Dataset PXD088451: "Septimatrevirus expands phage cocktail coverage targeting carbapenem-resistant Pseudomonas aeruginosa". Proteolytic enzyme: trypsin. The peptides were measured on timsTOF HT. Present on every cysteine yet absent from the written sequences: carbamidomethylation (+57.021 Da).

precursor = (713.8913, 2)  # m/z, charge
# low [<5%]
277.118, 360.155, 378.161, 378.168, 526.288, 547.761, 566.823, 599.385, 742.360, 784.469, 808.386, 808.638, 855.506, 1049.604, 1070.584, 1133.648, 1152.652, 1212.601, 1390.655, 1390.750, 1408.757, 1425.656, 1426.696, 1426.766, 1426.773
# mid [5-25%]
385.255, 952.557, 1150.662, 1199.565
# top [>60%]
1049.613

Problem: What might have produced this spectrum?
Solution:
* EFTPPAANTLPIR, probability 99%

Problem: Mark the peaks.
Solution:
b2: 277.118
b3-H2O: 360.155
b3: 378.168
y3: 385.255
y11-H2O++: 566.823
y5: 599.385
y7: 784.469
y8: 855.506
y9: 952.557
y10: 1049.613
y11-NH3: 1133.648
y11: 1150.662
p: 1426.773

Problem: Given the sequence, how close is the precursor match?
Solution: Referenced to the computed m/z of 713.8881, the error is +4.5 ppm.

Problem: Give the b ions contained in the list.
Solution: b2 and b3.

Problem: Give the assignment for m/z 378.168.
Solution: mz=378.168; ion=b3; description=the first 3 residues (EFT), charge 1+